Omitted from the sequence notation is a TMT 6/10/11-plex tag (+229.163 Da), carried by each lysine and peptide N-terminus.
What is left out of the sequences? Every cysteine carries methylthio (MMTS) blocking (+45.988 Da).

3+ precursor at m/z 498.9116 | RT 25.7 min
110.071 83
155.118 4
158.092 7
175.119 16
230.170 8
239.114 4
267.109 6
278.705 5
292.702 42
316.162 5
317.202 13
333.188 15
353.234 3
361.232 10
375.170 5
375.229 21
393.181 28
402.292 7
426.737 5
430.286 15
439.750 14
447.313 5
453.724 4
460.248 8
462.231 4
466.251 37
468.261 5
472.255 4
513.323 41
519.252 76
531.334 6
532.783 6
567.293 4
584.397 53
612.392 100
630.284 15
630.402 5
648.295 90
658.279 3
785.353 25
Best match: SIT(+79.97)VHEGESAR
Certainty: 99%
Also possible: none close
PTMs: phosphorylation on T3 | Monoisotopic mass: 1493.7078 Da | Precursor error: +3.4 ppm | Intensity explained: 79% | Bond coverage: 8 of 10 | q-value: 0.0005 | Observed mass: 1493.713 Da | Residues whose order the peaks leave open: T3-V4, S9-A10
Ion assignments:
110.071 83 imm(H)
155.118 4 unknown
158.092 7 y1-NH3
175.119 16 y1
230.170 8 cleaved tag
239.114 4 internal HE-CO
267.109 6 internal HE
278.705 5 unknown
292.702 42 unknown
316.162 5 y3-NH3
317.202 13 b1
333.188 15 y3
353.234 3 unknown
361.232 10 unknown
375.170 5 unknown
375.229 21 b5-H3PO4^2
393.181 28 y7^2
402.292 7 a2
426.737 5 unknown
430.286 15 b2
439.750 14 b6-H3PO4^2
447.313 5 unknown
453.724 4 unknown
460.248 8 unknown
462.231 4 y4
466.251 37 precursor-H3PO4^3
468.261 5 b7-H3PO4^2
472.255 4 unknown
513.323 41 b3-H3PO4
519.252 76 y5
531.334 6 unknown
532.783 6 b8-H3PO4^2
567.293 4 unknown
584.397 53 unknown
612.392 100 b4-H3PO4
630.284 15 y6-H2O
630.402 5 unknown
648.295 90 y6
658.279 3 unknown
785.353 25 y7

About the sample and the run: Sample species: Mus musculus. Recorded for this sample: strain: C57BL/6J; material: quadriceps muscle; extract: TiO2 phosphopeptide enrichment (acetyl-lysine flow-through); sex: male; mixed groups: young, aged, aged + Corylin, pooled reference. Protein digestion was performed with trypsin. Instrument: Orbitrap Fusion Lumos.